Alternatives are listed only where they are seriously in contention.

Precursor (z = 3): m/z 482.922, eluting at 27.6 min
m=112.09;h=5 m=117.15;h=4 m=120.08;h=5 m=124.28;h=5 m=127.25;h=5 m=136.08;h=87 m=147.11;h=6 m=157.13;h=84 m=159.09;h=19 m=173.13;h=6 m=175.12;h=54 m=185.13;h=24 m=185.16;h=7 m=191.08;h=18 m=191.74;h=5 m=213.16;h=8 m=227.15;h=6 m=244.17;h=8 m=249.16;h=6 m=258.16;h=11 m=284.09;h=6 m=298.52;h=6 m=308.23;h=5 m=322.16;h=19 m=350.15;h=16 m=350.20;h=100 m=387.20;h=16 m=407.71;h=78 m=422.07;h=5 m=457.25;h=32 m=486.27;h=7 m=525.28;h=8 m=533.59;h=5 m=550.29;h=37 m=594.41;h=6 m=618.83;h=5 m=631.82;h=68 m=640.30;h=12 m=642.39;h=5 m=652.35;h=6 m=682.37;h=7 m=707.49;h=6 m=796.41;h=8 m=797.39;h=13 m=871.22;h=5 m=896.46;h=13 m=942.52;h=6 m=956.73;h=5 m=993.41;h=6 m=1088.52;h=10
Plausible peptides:
- ALYWVN[Deamidated]GRVPDR | almost certain
Monoisotopic mass: 1445.7415 Da; Matched intensity: 77%; Cleavages seen: 8 of 11; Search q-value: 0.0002; Order not fixed by the main ion series: A1-L2, G7-R8, P10-D11
Interpreted peaks: 112.09 (immonium R-17), 136.08 (immonium Y), 157.13 (a2), 159.09 (immonium W), 175.12 (y1), 185.13 (b2), 322.16 (int YW-28), 350.15 (int YW), 350.20 (y6^2), 387.20 (y3), 407.71 (y7^2), 457.25 (y8^2), 486.27 (y4), 550.29 (y9^2), 631.82 (y10^2), 682.37 (y6-17), 796.41 (y7-18), 797.39 (y7-17), 896.46 (y8-17)

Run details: The digestion used trypsin. Instrument = Q Exactive.